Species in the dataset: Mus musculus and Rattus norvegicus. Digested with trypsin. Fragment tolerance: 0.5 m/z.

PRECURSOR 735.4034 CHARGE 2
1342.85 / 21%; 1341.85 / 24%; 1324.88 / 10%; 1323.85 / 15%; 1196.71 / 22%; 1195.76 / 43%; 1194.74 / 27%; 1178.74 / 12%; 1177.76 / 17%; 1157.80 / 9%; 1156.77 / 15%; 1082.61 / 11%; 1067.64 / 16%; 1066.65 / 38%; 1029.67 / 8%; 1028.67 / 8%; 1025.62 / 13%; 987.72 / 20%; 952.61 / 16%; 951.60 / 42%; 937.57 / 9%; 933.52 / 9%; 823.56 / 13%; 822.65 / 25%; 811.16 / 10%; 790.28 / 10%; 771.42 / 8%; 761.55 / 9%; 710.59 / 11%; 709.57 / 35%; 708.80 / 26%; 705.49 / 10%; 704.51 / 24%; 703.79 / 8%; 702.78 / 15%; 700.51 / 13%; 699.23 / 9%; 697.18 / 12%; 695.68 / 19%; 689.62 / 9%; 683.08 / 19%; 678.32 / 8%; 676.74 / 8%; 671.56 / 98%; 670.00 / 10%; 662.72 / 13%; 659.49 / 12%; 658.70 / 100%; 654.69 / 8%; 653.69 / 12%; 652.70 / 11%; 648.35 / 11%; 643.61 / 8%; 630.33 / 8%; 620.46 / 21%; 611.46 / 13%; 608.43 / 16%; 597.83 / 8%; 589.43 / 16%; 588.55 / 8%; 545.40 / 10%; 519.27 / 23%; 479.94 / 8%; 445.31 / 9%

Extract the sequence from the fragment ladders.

Taking the precursor at m/z 735.4034 with its charge of 2+, we get a neutral mass of 1468.792 Da.

y ions read from the C-terminal end; the starting point is water plus a proton (19.018):
y(n) 445.31: +426.29 = an unresolved gap
y(n) 608.43: +163.12 = Y
y(n) 709.57: +101.14 = T
y(n) 822.65: +113.08 = L/I
y(n) 951.60: +128.95 = E
y(n) 1066.65: +115.05 = D
y(n) 1194.74: +128.09 = K/Q
y(n) 1341.85: +147.11 = F
The whole peptide (MH+) lies 127.95 above the last y ion, matching K/Q

b ladder (N-terminus first), start = proton (1.007):
b(n) 519.27: +518.26 = an unresolved gap
b(n) 648.35: +129.08 = E
b(n) 761.55: +113.20 = L/I
b(n) 1025.62: +264.07 = perhaps T + Y (order unknown)
b(n) 1082.61: +56.99 = G
b(n) 1195.76: +113.15 = L/I
b(n) 1323.85: +128.09 = K/Q
Remainder from the last b ion to MH+ minus water: 127.94 = K/Q

Record: peptide KFQDEITYGLKK, matched; mass 1468.793 Da, calculated. These steps cannot tell L from I or K from Q.

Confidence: 99%
Peaks accounted for:
m/z 445.31: y(4)
m/z 519.27: b(4)
m/z 597.83: y(10)++
m/z 608.43: y(5)
m/z 620.46: a(5)
m/z 630.33: b(5)-H2O
m/z 648.35: b(5)
m/z 671.56: y(11)++
m/z 709.57: y(6)
m/z 710.59: y(6) isotope
m/z 761.55: b(6)
m/z 822.65: y(7)
m/z 823.56: y(7) isotope
m/z 951.60: y(8)
m/z 952.61: y(8) isotope
m/z 1025.62: b(8)
m/z 1066.65: y(9)
m/z 1067.64: y(9) isotope
m/z 1082.61: b(9)
m/z 1177.76: y(10)-NH3 or b(10)-H2O
m/z 1194.74: y(10)
m/z 1195.76: b(10)
m/z 1196.71: b(10) isotope
m/z 1323.85: b(11)
m/z 1324.88: b(11) isotope
m/z 1341.85: y(11)
m/z 1342.85: y(11) isotope